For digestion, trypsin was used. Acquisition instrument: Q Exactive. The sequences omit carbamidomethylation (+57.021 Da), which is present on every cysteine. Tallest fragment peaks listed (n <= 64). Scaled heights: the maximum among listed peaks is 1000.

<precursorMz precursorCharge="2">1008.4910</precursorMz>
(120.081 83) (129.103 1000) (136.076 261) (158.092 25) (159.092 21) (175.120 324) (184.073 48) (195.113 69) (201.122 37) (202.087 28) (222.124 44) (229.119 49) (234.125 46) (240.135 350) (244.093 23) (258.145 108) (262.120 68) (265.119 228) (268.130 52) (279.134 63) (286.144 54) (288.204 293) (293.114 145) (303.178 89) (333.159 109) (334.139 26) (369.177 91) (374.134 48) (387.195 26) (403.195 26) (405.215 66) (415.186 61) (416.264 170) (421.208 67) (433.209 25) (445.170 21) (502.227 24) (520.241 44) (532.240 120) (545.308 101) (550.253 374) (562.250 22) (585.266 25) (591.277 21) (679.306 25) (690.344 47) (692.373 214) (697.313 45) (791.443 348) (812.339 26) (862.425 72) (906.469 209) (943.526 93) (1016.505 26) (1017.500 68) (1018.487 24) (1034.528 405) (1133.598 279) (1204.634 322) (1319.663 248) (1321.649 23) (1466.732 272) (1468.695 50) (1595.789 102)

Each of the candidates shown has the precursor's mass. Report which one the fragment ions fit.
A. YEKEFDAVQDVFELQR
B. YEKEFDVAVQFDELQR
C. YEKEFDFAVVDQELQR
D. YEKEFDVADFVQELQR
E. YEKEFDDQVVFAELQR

Answer: A

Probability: 99%
Fragment matches:
m/z 120.08: Imm-F
m/z 136.08: Imm-Y
m/z 158.09: y1-NH3
m/z 175.12: y1
m/z 240.14: int. EK-H2O
m/z 244.09: int. QD
m/z 258.15: int. EK
m/z 265.12: a2
m/z 293.11: b2
m/z 303.18: y2
m/z 334.14: int. FDA
m/z 403.20: b3-H2O
m/z 405.22: int. KEF
m/z 416.26: y3
m/z 421.21: b3
m/z 433.21: int. FDAV
m/z 520.24: int. KEFD
m/z 532.24: b4-H2O
m/z 545.31: y4
m/z 550.25: b4
m/z 679.31: b5-H2O
m/z 692.37: y5
m/z 697.31: b5
m/z 791.44: y6
m/z 906.47: y7
m/z 1017.50: y8-NH3
m/z 1034.53: y8
m/z 1133.60: y9
m/z 1204.63: y10
m/z 1319.66: y11
m/z 1466.73: y12
m/z 1595.79: y13